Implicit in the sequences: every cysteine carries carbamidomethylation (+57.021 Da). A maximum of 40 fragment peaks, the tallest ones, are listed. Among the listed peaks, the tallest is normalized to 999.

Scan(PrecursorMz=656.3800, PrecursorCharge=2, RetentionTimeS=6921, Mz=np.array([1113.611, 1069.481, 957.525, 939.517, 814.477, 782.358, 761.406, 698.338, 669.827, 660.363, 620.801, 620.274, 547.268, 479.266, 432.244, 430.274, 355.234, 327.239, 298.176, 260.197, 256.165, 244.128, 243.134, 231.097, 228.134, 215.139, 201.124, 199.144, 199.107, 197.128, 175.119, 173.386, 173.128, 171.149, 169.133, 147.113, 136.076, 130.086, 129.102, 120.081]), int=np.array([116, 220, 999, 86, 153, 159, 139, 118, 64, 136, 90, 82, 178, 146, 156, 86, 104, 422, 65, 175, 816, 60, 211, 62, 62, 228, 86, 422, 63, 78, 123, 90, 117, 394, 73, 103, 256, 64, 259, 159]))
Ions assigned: 147.113 [y(1)+], 260.197 [y(2)+], 432.244 [y(4)+], 547.268 [y(5)+], 761.406 [y(7)+], 957.525 [y(9)+], 479.266 [y(9)++], 1113.611 [y(11)+], 199.144 [b(2)+], 256.165 [b(3)+], 355.234 [b(4)+], 129.102 [y(1)-H2O+], 130.086 [y(1)-NH3+], 939.517 [y(9)-H2O+], 171.149 [a(2)+], 327.239 [a(4)+], 169.133 [internal VP-CO], 173.128 [internal VT-CO], 197.128 [internal VP], 201.124 [internal VT], 215.139 [internal TL], 298.176 [internal PVT]
Sequence: VVGVPVTLN[Deamidated]GDLK
Confidence: 50%
Not ruled out: VVGVPVTIN[Deamidated]GDLK (prob. 50%)
These differ only by I and L, which have the same mass.
Neutral mass: 1310.745 Da

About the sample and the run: Experimental condition: organism: human gut microbiota; material: fecal microbes (stool). Proteins were digested with trypsin. Note that the data were acquired on Orbitrap Fusion with HCD fragmentation.